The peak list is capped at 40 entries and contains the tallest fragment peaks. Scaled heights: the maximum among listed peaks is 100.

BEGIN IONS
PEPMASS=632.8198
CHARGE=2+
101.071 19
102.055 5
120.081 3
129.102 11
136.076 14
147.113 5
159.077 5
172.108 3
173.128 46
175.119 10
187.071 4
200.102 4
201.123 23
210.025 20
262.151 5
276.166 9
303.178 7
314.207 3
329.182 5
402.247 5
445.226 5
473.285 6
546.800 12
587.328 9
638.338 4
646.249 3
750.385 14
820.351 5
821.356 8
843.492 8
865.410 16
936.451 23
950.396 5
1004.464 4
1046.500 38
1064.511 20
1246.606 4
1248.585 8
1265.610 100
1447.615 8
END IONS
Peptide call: TVQADYNAVQR (very high)
Mods: none
Precursor mass error: +3.4 ppm
Backbone bonds with an ion: 9 of 10
Protein: Clathrin/coatomer adaptor adaptin-like N-terminal domain-containing protein (NEMVEDRAFT_v1g102295, A7S2T7)
Location: 335-345
Organism: Nematostella vectensis
Precursor neutral mass: 1263.625 Da
Stretches of unproven order: T1-V2
Assignments: 175.119 -> y1 | 303.178 -> y2 | 402.247 -> y3 | 473.285 -> y4 | 587.328 -> y5 | 750.385 -> y6 | 865.410 -> y7 | 936.451 -> y8 | 1064.511 -> y9 | 201.123 -> b2 | 329.182 -> b3 | 1046.500 -> y9-H2O | 173.128 -> a2 | 159.077 -> AD-CO internal | 172.108 -> QA-CO internal | 187.071 -> AD internal | 200.102 -> QA internal | 101.071 -> imm Q | 136.076 -> imm Y

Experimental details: Species sampled: Nematostella vectensis. Proteins were subjected to digestion with trypsin. The instrument was Q Exactive. Fragments with a clear isotope pattern were recalculated as singly charged ions.